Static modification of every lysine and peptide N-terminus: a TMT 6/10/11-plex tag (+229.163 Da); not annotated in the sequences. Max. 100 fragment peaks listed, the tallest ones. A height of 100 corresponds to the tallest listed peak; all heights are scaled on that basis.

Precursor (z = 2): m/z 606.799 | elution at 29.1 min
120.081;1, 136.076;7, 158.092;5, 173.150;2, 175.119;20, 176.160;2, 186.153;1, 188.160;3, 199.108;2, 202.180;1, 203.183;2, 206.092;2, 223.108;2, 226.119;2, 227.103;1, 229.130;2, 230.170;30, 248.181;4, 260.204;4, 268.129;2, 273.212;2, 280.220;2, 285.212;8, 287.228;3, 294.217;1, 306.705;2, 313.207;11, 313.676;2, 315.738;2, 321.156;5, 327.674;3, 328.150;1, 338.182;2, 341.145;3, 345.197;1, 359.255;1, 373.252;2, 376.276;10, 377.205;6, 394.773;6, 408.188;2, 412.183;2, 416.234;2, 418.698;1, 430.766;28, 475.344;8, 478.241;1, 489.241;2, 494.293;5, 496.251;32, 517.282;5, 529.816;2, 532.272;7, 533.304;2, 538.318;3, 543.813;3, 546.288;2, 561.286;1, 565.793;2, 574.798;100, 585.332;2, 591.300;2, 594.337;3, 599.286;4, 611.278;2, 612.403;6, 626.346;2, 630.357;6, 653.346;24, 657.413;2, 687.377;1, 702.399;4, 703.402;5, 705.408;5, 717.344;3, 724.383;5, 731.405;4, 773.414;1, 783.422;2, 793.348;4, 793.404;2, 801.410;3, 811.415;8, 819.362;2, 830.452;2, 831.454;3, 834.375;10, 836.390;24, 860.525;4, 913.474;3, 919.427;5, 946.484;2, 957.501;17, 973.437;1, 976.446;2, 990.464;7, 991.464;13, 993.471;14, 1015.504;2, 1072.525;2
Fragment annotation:
  175.119 y1
  338.182 y2
  496.251 y4
  611.278 y5
  836.390 y7
  418.698 y7++
  377.205 b1
  717.344 b4
  158.092 y1-NH3
  321.156 y2-NH3
  408.188 y3-NH3
  478.241 y4-H2O
  819.362 y7-NH3
  538.318 b3-CH4SO
  653.346 b4-CH4SO
  724.383 b5-CH4SO
  811.415 b6-CH4SO
  574.798 prec-CH4SO++
  136.076 imm. Y
  230.170 tag ion
Putative peptide: M[Oxidation]PQDASYR
Confidence: 99%
PTMs: oxidation on M1 | Molecular formula: C48[13C]4H82N13[15N]O17S | Calculated mass: 1211.5808 Da | Organism: Drosophila melanogaster | Measured neutral mass: 1211.583 Da | Residues whose order the peaks leave open: P2-Q3, A5-S6
Probable co-eluting peptide: DATHFVDGHHVK, 3+, precursor 607.67. Ions: y1 376.276, b2 416.234, y2 475.344, b3 517.282, y3 612.403, b5 801.410, b7 1015.504, b8 1072.525

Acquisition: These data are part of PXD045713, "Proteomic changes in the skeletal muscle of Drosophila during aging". Sample source (organism): Drosophila melanogaster. Conditions of this sample: run type: fraction series; strain: w1118; material: thorax (skeletal muscle), male; mixed conditions: age 1 week and 8 weeks; fraction: 14. Proteolytic enzyme: trypsin. Spectra from Orbitrap Fusion, fragmentation method HCD.